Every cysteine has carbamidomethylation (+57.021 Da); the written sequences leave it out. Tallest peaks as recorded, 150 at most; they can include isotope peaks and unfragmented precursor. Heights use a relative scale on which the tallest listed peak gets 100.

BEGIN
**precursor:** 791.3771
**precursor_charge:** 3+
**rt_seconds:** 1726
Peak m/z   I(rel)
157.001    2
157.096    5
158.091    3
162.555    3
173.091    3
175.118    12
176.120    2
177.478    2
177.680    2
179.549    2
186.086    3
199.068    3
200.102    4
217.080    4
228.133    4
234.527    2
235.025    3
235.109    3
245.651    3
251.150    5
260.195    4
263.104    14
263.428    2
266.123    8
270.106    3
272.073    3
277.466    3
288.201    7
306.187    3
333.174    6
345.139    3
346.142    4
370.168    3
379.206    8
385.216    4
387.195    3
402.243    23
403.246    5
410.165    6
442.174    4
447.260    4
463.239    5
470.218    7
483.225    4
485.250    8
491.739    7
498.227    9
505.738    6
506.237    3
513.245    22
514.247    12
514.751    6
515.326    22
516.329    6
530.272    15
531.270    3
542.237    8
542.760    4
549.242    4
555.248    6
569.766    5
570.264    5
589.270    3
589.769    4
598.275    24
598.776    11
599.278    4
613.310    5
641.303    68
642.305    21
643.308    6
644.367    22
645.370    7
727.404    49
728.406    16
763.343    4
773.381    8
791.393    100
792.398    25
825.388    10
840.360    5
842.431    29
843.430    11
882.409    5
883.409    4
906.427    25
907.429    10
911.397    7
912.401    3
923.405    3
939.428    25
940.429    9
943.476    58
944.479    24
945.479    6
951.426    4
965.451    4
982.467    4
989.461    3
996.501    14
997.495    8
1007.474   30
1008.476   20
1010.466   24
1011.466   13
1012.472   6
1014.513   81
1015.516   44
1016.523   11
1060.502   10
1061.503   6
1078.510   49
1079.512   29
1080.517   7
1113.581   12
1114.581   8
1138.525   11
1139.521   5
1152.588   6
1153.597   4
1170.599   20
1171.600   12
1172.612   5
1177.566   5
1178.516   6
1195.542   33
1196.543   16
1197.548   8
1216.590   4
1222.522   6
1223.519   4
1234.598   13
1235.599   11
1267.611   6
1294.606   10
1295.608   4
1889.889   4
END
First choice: VM[Dioxidation]IHQPSGGAQGVATDM[Oxidation]EINLR
ID confidence: fairly high
Theoretical neutral mass: 2371.1260 Da
Mass error: -7.0 ppm
Share of listed intensity explained: 78%
From protein: ATP-dependent Clp protease proteolytic subunit (clpP, A5FJ87)
Peak labels: 175.12 = y1 +R; 288.20 = y2 +L; 402.24 = y3 +N; 515.33 = y4 +I; 644.37 = y5 +E; 906.43 = y7 +DM[Oxidation]; 1007.47 = y8 +T; 1078.51 = y9 +A; 1234.60 = y11 +GV; 263.10 = b2 +VM[Dioxidation]; 513.25 = b4 +IH; 641.30 = b5 +Q; 825.39 = b7 +PS; 882.41 = b8 +G; 939.43 = b9 +G; 470.22 = b9++; 1010.47 = b10 +A; 505.74 = b10++; 1138.53 = b11 +Q; 569.77 = b11++; 1195.54 = b12 +G; 598.28 = b12++; 1294.61 = b13 +V; 158.09 = y1-NH3; 385.22 = y3-NH3; 727.40 = y6-CH4SO; 842.43 = y7-CH4SO; 943.48 = y8-CH4SO; 989.46 = y8-H2O; 1014.51 = y9-CH4SO; 1060.50 = y9-H2O; 1113.58 = y10-CH4SO; 1170.60 = y11-CH4SO; 1216.59 = y11-H2O; 1178.52 = b12-NH3; 589.27 = b12-H2O++; 235.11 = a2; 485.25 = a4; 613.31 = a5; 982.47 = a10; 157.10 = internal GV; 173.09 = internal AT; 186.09 = internal QG; 199.07 = internal TD-H2O; 200.10 = internal AQ; 217.08 = internal TD; 228.13 = internal IN; 251.15 = internal IH; 266.12 = internal HQ; 370.17 = internal QPSG; 379.21 = internal IHQ; 498.23 = internal PSGGAQ; 542.24 = internal M[Dioxidation]IHQ; 176.12 = y1 13C; 403.25 = y3 13C; 506.24 = b10++ 13C; 514.25 = b4 13C; 516.33 = y4 13C; 570.26 = b11++ 13C; 589.77 = b12-H2O++ 13C; 598.78 = b12++ 13C; 599.28 = b12++ 13C2; 642.31 = b5 13C; 643.31 = b5 13C2; 645.37 = y5 13C; 728.41 = y6-CH4SO 13C; 843.43 = y7-CH4SO 13C; 883.41 = b8 13C; 907.43 = y7 13C; 940.43 = b9 13C; 944.48 = y8-CH4SO 13C; 945.48 = y8-CH4SO 13C2; 1008.48 = y8 13C; 1011.47 = b10 13C; 1012.47 = b10 13C2; 1015.52 = y9-CH4SO 13C; 1016.52 = y9-CH4SO 13C2; 1061.50 = y9-H2O 13C; 1079.51 = y9 13C; 1080.52 = y9 13C2; 1114.58 = y10-CH4SO 13C; 1139.52 = b11 13C; 1171.60 = y11-CH4SO 13C; 1172.61 = y11-CH4SO 13C2; 1196.54 = b12 13C; 1197.55 = b12 13C2; 1235.60 = y11 13C; 1295.61 = b13 13C

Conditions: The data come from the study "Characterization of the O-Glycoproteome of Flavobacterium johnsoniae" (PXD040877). Organism(s): Flavobacterium johnsoniae UW101. Sample conditions: strain: UW101; material: soluble fraction; extract: SDS-PAGE gel bands, trypsin digest. Enzyme used for proteolysis: trypsin. Mass spectrometer used: Orbitrap Fusion Lumos.